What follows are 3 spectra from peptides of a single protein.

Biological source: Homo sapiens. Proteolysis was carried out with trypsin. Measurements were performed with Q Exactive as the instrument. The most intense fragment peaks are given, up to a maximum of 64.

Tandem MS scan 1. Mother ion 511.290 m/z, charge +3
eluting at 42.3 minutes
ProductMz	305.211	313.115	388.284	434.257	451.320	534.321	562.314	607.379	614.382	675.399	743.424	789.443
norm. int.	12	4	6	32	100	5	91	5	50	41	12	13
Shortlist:
1) [TMTpro]-EQLNEYK[TMTpro] (0.99)
Explained peaks:
m/z 451.32: y1
m/z 614.38: y2
m/z 743.42: y3
m/z 434.26: b1
m/z 562.31: b2
m/z 675.40: b3
m/z 789.44: b4
m/z 534.32: a2

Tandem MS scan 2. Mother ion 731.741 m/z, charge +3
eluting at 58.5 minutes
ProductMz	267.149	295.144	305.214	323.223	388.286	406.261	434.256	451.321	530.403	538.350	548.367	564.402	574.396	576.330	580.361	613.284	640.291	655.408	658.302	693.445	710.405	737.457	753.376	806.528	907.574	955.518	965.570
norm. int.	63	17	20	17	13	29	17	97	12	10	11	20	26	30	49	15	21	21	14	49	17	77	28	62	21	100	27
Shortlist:
1) [TMTpro]-ESYSALM[Oxidation]RELELK[TMTpro] (0.99)
Explained peaks:
m/z 451.32: y1
m/z 564.40: y2
m/z 693.45: y3
m/z 806.53: y4
m/z 434.26: b1
m/z 753.38: b4-H2O
m/z 406.26: a1
m/z 710.41: prec-CH4SO+++
m/z 305.21: intact tag

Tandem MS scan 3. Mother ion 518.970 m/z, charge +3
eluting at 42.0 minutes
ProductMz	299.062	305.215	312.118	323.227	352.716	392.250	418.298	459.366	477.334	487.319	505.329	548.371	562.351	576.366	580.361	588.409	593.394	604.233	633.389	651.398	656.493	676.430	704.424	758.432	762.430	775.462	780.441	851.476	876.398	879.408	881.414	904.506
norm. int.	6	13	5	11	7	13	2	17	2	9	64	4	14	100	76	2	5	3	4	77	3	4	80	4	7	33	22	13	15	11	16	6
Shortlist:
1) [TMTpro]-SLAQAEAEK[TMTpro] (0.99)
Explained peaks:
m/z 580.36: y2
m/z 651.40: y3
m/z 780.44: y4
m/z 851.48: y5
m/z 392.25: b1
m/z 505.33: b2
m/z 576.37: b3
m/z 704.42: b4
m/z 775.46: b5
m/z 904.51: b6
m/z 562.35: y2-H2O
m/z 633.39: y3-H2O
m/z 762.43: y4-H2O
m/z 487.32: b2-H2O
m/z 758.43: b5-NH3
m/z 477.33: a2
m/z 548.37: a3
m/z 676.43: a4
m/z 305.22: intact tag

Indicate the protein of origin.
Plectin (PLEC, Q15149).